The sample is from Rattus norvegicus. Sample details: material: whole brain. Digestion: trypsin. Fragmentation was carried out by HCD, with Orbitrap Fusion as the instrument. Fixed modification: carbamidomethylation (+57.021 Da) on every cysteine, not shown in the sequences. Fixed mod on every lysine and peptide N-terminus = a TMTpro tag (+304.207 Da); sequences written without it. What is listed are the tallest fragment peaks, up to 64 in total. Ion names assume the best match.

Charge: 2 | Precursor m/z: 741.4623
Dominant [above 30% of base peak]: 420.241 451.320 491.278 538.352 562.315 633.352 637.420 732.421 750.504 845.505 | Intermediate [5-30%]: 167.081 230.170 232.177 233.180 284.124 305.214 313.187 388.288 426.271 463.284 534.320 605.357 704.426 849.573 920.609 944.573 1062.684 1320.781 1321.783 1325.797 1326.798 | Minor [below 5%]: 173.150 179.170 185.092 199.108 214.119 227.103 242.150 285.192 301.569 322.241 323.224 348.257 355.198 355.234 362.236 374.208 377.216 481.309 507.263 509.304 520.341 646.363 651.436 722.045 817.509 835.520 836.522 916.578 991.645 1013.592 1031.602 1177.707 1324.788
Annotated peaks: b4 = 633.352, b5 = 732.421, b1 = 420.241, y2 = 538.352, b3 = 562.315, b6 = 845.505, b2 = 491.278, y1 = 451.320, y3 = 637.420, y4 = 750.504, b7 = 944.573, tag ion = 305.214, a3 = 534.320, a5 = 704.426, y5 = 849.573, a4 = 605.357, y8 = 1062.684, y6 = 920.609, a2 = 463.284, int AAAV = 313.187, int AAVL = 355.234, a6 = 817.509, y2-18 = 520.341, int AAV = 242.150, y7 = 991.645, b8-18 = 1013.592, int AAA = 214.119, b8 = 1031.602, a7 = 916.578
Putative IDs:
- DAAAVLVSK	near certain, 99%
PTMs: only the fixed ones | Calculated mass: 1480.9110 Da | Precursor error: -0.7 ppm | Explained intensity: 82% | Cleavages seen: 8 of 8 | Measured neutral mass: 1480.910 Da | Order not shown by the fragments: none